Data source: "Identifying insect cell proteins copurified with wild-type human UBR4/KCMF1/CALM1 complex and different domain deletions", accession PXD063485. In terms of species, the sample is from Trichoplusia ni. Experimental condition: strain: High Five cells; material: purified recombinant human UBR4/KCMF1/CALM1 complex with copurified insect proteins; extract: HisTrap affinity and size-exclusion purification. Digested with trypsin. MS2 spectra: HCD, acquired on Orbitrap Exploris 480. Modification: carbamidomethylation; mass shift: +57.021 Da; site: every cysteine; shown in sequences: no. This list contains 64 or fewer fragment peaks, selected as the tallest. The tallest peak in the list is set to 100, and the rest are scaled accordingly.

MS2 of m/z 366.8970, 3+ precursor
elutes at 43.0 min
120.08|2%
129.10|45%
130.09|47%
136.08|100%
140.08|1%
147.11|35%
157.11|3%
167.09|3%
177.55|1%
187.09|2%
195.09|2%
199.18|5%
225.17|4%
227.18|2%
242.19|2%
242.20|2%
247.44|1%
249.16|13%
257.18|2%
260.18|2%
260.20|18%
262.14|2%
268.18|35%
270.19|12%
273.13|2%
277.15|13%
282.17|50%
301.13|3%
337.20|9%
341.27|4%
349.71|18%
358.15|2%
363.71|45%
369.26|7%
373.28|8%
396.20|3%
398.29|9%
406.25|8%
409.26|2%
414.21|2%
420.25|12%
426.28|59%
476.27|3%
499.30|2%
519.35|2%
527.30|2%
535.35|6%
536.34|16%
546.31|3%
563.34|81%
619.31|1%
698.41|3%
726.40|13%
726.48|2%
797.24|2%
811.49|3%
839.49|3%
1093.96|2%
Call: RLVGHYLLK [99%]
Modified residues: none | Molecular formula: C52H87N15O11 | Precursor mass error: -1.6 ppm | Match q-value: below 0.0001
What each peak is:
136.08: Y immonium
563.34: b5
426.28: b4
282.17: b5²⁺
130.09: y1-NH3
363.71: b6²⁺
129.10: y1-H2O
147.11: y1
260.20: y2
536.34: y4
726.40: b6
277.15: int YL
249.16: int YL-CO
270.19: b2
420.25: b7²⁺
398.29: a4
337.20: y5²⁺
373.28: y3
369.26: b3
535.35: a5
199.18: int LL-CO
341.27: a3
839.49: b7
811.49: a7
167.09: int GH-CO
698.41: a6
546.31: b5-NH3
301.13: int HY
242.20: a2
414.21: int HYL
242.19: y2-H2O
273.13: int HY-CO
195.09: int GH
227.18: int LL
409.26: b4-NH3
527.30: int HYLL
358.15: int GHY